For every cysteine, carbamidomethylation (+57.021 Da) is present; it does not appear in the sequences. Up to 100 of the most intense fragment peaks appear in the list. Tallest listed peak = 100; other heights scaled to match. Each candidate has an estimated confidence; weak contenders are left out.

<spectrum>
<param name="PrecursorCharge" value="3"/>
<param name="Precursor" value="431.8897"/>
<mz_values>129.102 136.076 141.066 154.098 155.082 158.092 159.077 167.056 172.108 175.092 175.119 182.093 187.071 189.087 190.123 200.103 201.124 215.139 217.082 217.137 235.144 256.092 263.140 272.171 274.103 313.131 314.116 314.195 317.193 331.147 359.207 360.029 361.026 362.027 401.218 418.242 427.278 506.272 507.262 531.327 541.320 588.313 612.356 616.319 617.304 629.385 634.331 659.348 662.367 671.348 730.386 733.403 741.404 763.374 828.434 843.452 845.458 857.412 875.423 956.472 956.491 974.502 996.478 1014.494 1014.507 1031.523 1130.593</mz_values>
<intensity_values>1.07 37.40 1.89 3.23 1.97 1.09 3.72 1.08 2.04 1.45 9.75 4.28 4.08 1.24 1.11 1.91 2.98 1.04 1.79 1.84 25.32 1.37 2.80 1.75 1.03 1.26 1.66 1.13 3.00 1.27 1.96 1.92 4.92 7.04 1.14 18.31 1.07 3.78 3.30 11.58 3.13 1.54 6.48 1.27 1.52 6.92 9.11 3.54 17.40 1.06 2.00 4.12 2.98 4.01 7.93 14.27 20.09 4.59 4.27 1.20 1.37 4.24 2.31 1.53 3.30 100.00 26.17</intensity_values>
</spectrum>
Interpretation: YVGESEANIRR (firm)
Monoisotopic mass: 1292.6473 Da
Precursor error: -0.0 ppm
Bond coverage: 6 of 10
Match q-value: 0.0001
Observed mass: 1292.647 Da
Order taken from the database: S5-E6, A7-R10
Explained peaks: y1 +R (175.119), y5 (629.385), y7 +SE (845.458), y8 +E (974.502), y9 +G (1031.523), y10 +V (1130.593), b2 +YV (263.140), y1-NH3 (158.092), y2-NH3 (314.195), y3-NH3 (427.278), y4-NH3 (541.320), y5-NH3 (612.356), y6-NH3 (741.404), y7-NH3 (828.434), y8-H2O (956.491), y9-NH3 (1014.494), y9-H2O++ (507.262), a2 (235.144), internal-GE-CO (159.077), internal-GE (187.071), internal-ES-CO (189.087), internal-ES (217.082), internal-GES-H2O (256.092), internal-GES (274.103), Y immonium (136.076)

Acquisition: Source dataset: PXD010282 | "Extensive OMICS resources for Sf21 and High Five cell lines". The study's record names Spodoptera frugiperda and Trichoplusia ni. Experimental condition: strain: High Five; material: cells; extract: tryptic peptides, high pH reversed-phase prefractionated; method: MaxQuant Andromeda peak list, HCD FTMS. Protein cleavage by trypsin. Fragment m/z values are singly charged equivalents where a charge could be assigned, and as recorded otherwise.